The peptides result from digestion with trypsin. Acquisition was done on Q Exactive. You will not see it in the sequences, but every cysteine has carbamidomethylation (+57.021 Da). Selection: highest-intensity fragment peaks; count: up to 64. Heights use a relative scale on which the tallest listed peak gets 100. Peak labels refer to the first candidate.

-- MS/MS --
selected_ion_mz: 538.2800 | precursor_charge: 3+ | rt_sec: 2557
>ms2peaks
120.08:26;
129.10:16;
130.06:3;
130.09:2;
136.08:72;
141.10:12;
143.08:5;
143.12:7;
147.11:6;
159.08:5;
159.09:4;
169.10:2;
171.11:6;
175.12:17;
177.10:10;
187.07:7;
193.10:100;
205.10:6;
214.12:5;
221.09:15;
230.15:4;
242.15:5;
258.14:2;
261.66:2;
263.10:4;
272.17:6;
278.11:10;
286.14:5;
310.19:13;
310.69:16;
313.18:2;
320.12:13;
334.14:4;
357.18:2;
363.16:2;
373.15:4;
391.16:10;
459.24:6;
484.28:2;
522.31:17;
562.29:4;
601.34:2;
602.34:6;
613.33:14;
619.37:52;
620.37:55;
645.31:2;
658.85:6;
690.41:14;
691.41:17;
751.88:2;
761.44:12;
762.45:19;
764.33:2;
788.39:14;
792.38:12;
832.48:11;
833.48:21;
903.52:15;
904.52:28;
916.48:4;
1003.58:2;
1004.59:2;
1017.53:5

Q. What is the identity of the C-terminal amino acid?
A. Residue: arginine (R).

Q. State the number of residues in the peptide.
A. Length: 16 residues.

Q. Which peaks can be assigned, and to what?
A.
175.12: y1 +R
522.31: y4 +PLH
261.66: y4 2+
619.37: y5 +P
310.19: y5 2+
690.41: y6 +A
761.44: y7 +A
832.48: y8 +A
903.52: y9 +A
221.09: b2 +GY
278.11: b3 +G
602.34: y5-NH3
193.10: a2
141.10: internal AP-CO
143.08: internal AA
143.12: internal AV-CO
159.08: internal DA-CO
169.10: internal AP
171.11: internal AV
177.10: internal GF-CO
187.07: internal DA
205.10: internal GF
214.12: internal AAA
242.15: internal AVA
263.10: internal FD
286.14: internal DAV
320.12: internal GFD
334.14: internal FDA
357.18: internal DAVA
391.16: internal GFDA
120.08: immonium F
136.08: immonium Y

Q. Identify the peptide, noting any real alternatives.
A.
  GYGFDAVAAAAPPLHR (confidence 99%)
Another precursor seems to contribute: VRLDEPIFADHFR (3+), giving y3 459.24, b4 484.28, b5 613.33, y5 645.31, y6 792.38